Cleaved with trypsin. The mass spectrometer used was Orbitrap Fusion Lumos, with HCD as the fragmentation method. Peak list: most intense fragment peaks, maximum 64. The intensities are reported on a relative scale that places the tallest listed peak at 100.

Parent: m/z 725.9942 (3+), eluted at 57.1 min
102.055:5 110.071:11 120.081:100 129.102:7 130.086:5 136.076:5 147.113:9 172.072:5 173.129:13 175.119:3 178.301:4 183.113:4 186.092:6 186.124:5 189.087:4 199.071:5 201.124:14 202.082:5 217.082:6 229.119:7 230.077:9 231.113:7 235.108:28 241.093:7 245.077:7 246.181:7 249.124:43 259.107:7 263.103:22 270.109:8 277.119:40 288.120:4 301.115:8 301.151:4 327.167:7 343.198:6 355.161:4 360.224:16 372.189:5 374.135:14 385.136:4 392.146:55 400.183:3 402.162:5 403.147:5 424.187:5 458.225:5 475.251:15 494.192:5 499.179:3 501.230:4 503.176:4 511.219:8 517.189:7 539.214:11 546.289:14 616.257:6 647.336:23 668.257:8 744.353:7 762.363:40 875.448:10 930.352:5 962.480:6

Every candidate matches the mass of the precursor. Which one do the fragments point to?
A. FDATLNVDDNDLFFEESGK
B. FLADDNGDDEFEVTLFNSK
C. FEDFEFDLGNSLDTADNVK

Choose C, FEDFEFDLGNSLDTADNVK.

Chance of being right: 99%
Explained peaks: 147.113 y1+ | 246.181 y2+ | 360.224 y3+ | 475.251 y4+ | 546.289 y5+ | 647.336 y6+ | 762.363 y7+ | 875.448 y8+ | 962.480 y9+ | 277.119 b2+ | 392.146 b3+ | 539.214 b4+ | 668.257 b5+ | 930.352 b7+ | 129.102 y1-H2O+ | 130.086 y1-NH3+ | 343.198 y3-NH3+ | 458.225 y4-NH3+ | 744.353 y7-H2O+ | 259.107 b2-H2O+ | 374.135 b3-H2O+ | 249.124 a2+ | 511.219 a4+ | 172.072 internal-GN | 173.129 internal-SL-CO | 183.113 internal-SL-H2O | 189.087 internal-DT-CO | 199.071 internal-DT-H2O | 201.124 internal-SL | 202.082 internal-NS | 217.082 internal-DT | 229.119 internal-DL | 230.077 internal-DN | 235.108 internal-DF-CO | 245.077 internal-ED | 263.103 internal-DF | 270.109 internal-DTA-H2O | 288.120 internal-DTA | 301.115 internal-ADN | 372.189 internal-LGNS | 400.183 internal-DLGN | 402.162 internal-TADN | 403.147 internal-DTAD | 424.187 internal-FEF | 102.055 immonium E | 120.081 immonium F